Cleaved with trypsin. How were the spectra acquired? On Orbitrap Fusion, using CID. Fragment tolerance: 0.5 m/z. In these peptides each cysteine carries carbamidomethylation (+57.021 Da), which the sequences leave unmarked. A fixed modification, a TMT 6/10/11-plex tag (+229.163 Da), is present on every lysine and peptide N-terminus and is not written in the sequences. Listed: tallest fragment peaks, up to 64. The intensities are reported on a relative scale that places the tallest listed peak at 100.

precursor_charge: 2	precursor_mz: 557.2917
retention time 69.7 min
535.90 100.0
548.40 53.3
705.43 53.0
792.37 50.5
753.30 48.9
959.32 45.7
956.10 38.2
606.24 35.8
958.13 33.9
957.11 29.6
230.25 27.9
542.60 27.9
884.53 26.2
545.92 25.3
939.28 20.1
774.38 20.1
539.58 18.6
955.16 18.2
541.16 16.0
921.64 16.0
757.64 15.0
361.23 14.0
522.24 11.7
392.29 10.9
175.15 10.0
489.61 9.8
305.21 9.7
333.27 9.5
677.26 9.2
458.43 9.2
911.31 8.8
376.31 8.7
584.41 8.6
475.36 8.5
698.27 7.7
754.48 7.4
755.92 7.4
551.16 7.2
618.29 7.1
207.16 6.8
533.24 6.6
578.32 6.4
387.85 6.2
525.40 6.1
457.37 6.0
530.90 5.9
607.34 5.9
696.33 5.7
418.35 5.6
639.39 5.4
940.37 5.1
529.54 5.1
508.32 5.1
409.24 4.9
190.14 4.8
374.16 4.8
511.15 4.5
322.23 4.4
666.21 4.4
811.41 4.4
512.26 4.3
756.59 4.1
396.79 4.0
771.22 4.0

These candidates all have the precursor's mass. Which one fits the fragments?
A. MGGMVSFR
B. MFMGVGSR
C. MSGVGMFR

A: MGGMVSFR. Matched b and y ions stand at 14 for A, 10 for B and 9 for C.

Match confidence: 0.99
Fragment ions:
548.40,prec-H2O^2
705.43,b5
792.37,b6
753.30,y7
606.24,b4
774.38,b6-H2O
361.23,b1
175.15,y1
305.21,y2-NH3
333.27,a1
475.36,b3
754.48,y7 iso1
578.32,a4
457.37,b3-H2O
607.34,b4 iso1
696.33,y6
418.35,b2
639.39,y5
508.32,y4
409.24,y3
322.23,y2